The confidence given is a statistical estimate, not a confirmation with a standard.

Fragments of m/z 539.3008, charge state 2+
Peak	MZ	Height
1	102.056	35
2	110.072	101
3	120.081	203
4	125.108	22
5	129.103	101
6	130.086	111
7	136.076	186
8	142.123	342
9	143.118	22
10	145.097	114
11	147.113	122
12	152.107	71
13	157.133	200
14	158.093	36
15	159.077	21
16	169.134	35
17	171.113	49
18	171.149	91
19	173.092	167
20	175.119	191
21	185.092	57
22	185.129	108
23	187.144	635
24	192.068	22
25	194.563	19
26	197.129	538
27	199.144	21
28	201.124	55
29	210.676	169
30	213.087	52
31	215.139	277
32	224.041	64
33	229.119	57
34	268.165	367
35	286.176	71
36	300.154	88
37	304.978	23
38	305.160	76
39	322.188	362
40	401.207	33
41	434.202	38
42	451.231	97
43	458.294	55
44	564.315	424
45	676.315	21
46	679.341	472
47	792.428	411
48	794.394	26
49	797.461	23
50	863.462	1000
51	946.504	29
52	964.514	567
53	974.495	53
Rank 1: ITALDIEFR (almost certain)
Modifications: none | Formula: C49H80N12O15 | Error: +0.4 ppm | Matched intensity: 78% | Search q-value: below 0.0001 | From protein: Uncharacterized UDP-glucosyltransferase YojK (yojK, O31853) | Position in protein: 44-52 | Taxon: Bacillus subtilis | Precursor neutral mass: 1076.587 Da | Residues whose order the peaks leave open: none
Fragment ions:
y7 863.46
a2 187.14
y8 964.51
b2-H2O 197.13
y5 679.34
y4 564.32
y6 792.43
b3-H2O 268.17
y2 322.19
b2 215.14
imm F 120.08
int AL-CO 157.13
y1 175.12
int TA 173.09
int TA-CO 145.10
int AL 185.13
y3 451.23
int ALD 300.15
y2-NH3 305.16
b3 286.18
int LD 229.12
int LD-CO 201.12
y3-NH3 434.20
y1-NH3 158.09
imm E 102.06
y8-H2O 946.50

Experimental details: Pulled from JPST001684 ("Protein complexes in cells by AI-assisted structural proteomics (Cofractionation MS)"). The analysed material came from Bacillus subtilis subsp. subtilis str. 168. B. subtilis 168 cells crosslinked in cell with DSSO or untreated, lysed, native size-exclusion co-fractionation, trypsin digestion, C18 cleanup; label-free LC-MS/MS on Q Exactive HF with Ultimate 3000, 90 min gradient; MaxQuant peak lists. Conditions of this sample: strain: 168. Digest: trypsin.